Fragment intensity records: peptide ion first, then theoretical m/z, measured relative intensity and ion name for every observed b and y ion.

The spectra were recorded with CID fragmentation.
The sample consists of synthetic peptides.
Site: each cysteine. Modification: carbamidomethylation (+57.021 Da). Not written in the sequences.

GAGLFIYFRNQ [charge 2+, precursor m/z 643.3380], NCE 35
261.119,8 "y2+"
299.171,11 "b4+"
417.220,27 "y3+"
420.722,5 "y6++"
446.240,28 "b5+"
494.256,5 "y7++"
513.282,5 "b9++"
550.798,5 "y8++"
559.324,50 "b6+"
564.289,53 "y4+"
570.303,8 "b10++"
579.309,18 "y9++"
614.827,13 "y10++"
722.387,24 "b7+"
727.352,100 "y5+"
840.436,57 "y6+"
869.456,16 "b8+"
987.505,53 "y7+"
1025.557,26 "b9+"
1139.600,11 "b10+"

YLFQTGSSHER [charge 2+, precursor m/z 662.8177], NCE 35
277.155,20 "b2+"
304.162,6 "y2+"
387.180,2 "y7++"
424.223,8 "b3+"
441.220,13 "y3+"
451.210,4 "y8++"
524.744,100 "y9++"
528.253,15 "y4+"
552.282,7 "b4+"
581.286,15 "y10++"
615.284,14 "y5+"
653.329,56 "b5+"
672.306,56 "y6+"
710.351,2 "b6+"
773.354,75 "y7+"
797.383,2 "b7+"
884.415,7 "b8+"
901.412,40 "y8+"
1021.474,8 "b9+"
1048.481,43 "y9+"
1150.516,8 "b10+"

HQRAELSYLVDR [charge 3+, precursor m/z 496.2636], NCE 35
175.119,22 "y1+"
211.617,2 "b3++"
247.135,1 "b4++"
251.653,3 "y4++"
266.125,3 "b2+"
290.146,5 "y2+"
311.656,22 "b5++"
333.184,3 "y5++"
368.198,25 "b6++"
376.701,4 "y6++"
389.214,35 "y3+"
411.714,29 "b7++"
422.226,1 "b3+"
502.298,30 "y4+"
549.788,20 "b9++"
599.322,9 "b10++"
611.333,22 "y10++"
622.306,8 "b5+"
656.836,50 "b11++"
665.362,24 "y5+"
675.362,100 "y11++"
735.390,10 "b6+"
752.394,21 "y6+"
822.422,5 "b7+"
865.478,6 "y7+"
985.485,5 "b8+"

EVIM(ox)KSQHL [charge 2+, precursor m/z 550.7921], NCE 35
229.118,15 "b2+"
269.161,27 "y2+"
342.202,5 "b3+"
380.195,19 "y6++"
397.219,4 "y3+"
436.737,100 "y7++"
484.251,41 "y4+"
485.245,100 "b8++"
486.271,33 "y8++"
489.238,8 "b4+"
612.346,32 "y5+"
617.333,8 "b5+"
704.365,4 "b6+"
759.382,36 "y6+"
832.423,14 "b7+"
872.466,24 "y7+"

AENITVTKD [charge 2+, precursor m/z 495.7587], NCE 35
201.087,29 "b2+"
262.140,24 "y2+"
315.130,27 "b3+"
338.697,3 "y6++"
363.187,51 "y3+"
395.719,10 "y7++"
428.214,75 "b4+"
429.240,73 "b8++"
460.240,7 "y8++"
462.256,28 "y4+"
529.262,35 "b5+"
563.304,100 "y5+"
628.330,34 "b6+"
676.388,28 "y6+"
729.378,33 "b7+"
790.430,78 "y7+"
857.473,28 "b8+"

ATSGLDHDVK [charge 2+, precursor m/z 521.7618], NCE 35
173.092,6 "b2+"
246.181,67 "y2+"
317.146,1 "b4+"
361.208,3 "y3+"
392.203,3 "y7++"
399.175,1 "b8++"
430.230,5 "b5+"
435.719,44 "y8++"
448.709,2 "b9++"
486.243,16 "y9++"
498.267,10 "y4+"
545.257,3 "b6+"
613.294,16 "y5+"
682.315,5 "b7+"
726.378,6 "y6+"
783.400,15 "y7+"
797.342,100 "b8+"
870.432,25 "y8+"
896.411,13 "b9+"

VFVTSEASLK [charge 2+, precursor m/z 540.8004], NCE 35
247.144,47 "b2+"
260.197,1 "y2+"
346.213,16 "b3+"
347.229,6 "y3+"
418.266,8 "y4+"
447.260,8 "b4+"
491.266,5 "y9++"
534.292,3 "b5+"
547.309,5 "y5+"
634.341,18 "y6+"
663.335,2 "b6+"
734.372,3 "b7+"
735.388,55 "y7+"
821.404,1 "b8+"
834.457,100 "y8+"
934.488,1 "b9+"
981.525,4 "y9+"

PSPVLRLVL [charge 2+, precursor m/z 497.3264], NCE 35
185.092,20 "b2+"
231.170,5 "y2+"
325.703,7 "b6++"
344.254,1 "y3+"
381.213,6 "b4+"
382.245,9 "b7++"
405.284,100 "y7++"
431.779,45 "b8++"
448.800,11 "y8++"
613.440,13 "y5+"
650.398,5 "b6+"
712.508,3 "y6+"
763.482,4 "b7+"
809.561,61 "y7+"
862.551,7 "b8+"
896.593,4 "y8+"